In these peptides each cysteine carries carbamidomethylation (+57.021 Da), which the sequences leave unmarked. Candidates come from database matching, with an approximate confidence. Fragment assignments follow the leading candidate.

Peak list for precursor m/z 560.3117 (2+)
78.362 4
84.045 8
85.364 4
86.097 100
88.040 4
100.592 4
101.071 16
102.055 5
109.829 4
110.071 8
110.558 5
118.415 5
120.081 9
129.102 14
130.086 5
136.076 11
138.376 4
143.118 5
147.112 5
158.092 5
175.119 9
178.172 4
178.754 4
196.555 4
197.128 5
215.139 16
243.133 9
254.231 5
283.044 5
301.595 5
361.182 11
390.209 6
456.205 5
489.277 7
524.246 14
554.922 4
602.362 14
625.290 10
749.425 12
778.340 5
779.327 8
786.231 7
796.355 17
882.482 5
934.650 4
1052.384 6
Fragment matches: 175.119 (y1 +R); 390.209 (y3 +NT); 489.277 (y4 +V); 602.362 (y5 +I); 749.425 (y6 +F); 243.133 (b2 +LE); 158.092 (y1-NH3); 215.139 (a2); 84.045 (Imm-E-H2O); 86.097 (Imm-L/I); 101.071 (Imm-Q); 102.055 (Imm-E); 120.081 (Imm-F)
Proposed sequence: LEQFIVNTR
Certainty: very strong
Theoretical neutral mass: 1118.6084 Da
Share of listed intensity explained: 50%
Bond coverage: 6 of 8
Source protein: Ethanolamine kinase (CHKB, A0A671Y8H0)
Order taken from the database: L1-E2, N7-T8

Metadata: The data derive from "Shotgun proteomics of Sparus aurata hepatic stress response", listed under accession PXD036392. The sample was taken from Sparus aurata. Experimental condition: material: liver; trial: overcrowding; time: 54 days. The proteins underwent trypsin digestion. For these measurements the instrument was Q Exactive.